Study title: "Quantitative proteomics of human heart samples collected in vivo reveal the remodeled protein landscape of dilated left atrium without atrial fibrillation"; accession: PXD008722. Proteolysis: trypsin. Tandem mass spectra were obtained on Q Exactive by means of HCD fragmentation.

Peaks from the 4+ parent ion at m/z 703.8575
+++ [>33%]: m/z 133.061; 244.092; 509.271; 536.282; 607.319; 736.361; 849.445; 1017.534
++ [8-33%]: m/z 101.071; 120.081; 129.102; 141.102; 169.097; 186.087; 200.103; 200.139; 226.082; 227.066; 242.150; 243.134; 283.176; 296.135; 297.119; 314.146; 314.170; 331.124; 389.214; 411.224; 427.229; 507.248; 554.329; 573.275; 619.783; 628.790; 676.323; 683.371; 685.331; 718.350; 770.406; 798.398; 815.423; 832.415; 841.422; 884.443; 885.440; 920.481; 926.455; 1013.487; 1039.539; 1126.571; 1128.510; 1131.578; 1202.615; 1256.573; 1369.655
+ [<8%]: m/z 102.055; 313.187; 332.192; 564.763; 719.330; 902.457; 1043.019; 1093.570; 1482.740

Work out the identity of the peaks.
332.192 [y3 +NAK] | 389.214 [y4 +G] | 536.282 [y5 +F] | 607.319 [y6 +A] | 736.361 [y7 +E] | 849.445 [y8 +L] | 920.481 [y9 +A] | 1017.534 [y10 +P] | 509.271 [y10++] | 1131.578 [y11 +N] | 1202.615 [y12 +A] | 244.092 [b2 +DQ] | 331.124 [b3 +S] | 884.443 [b9] | 1013.487 [b10 +E] | 507.248 [b10++] | 1128.510 [b11 +D] | 564.763 [b11++] | 1256.573 [b12 +Q] | 628.790 [b12++] | 1369.655 [b13 +I] | 685.331 [b13++] | 1482.740 [b14 +I] | 841.422 [b16++ +QA] | 129.102 [y1-H2O] | 200.139 [y2-H2O] | 718.350 [y7-H2O] | 719.330 [y7-NH3] | 832.415 [y8-NH3] | 770.406 [y15-NH3++] | 226.082 [b2-H2O] | 227.066 [b2-NH3] | 619.783 [b12-H2O++] | 676.323 [b13-H2O++] | 141.102 [PA-CO internal] | 169.097 [PA internal] | 186.087 [AN internal] | 200.103 [QA internal] | 242.150 [QI internal] | 243.134 [LE internal] | 283.176 [PGK internal] | 313.187 [IQA internal] | 314.146 [QAN internal] | 314.170 [ALE internal] | 411.224 [PALE internal] | 427.229 [IQAN internal] | 554.329 [PGKGTL internal] | 101.071 [imm Q] | 102.055 [imm E] | 120.081 [imm F]

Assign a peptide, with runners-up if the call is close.
- DQSPGKGTLEDQIIQANPALEAFGNAK: near certain

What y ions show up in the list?
y3, y4, y5, y6, y7, y8, y9, y10, y11 and y12.

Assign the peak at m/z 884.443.
At m/z 884.443 the ion is b9, which denotes the first 9 residues (DQSPGKGTL), charge 1+.

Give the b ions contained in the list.
b2, b3, b9, b10, b11, b12, b13, b14 and b16.

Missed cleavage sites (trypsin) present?
The peptide has 1, after K6.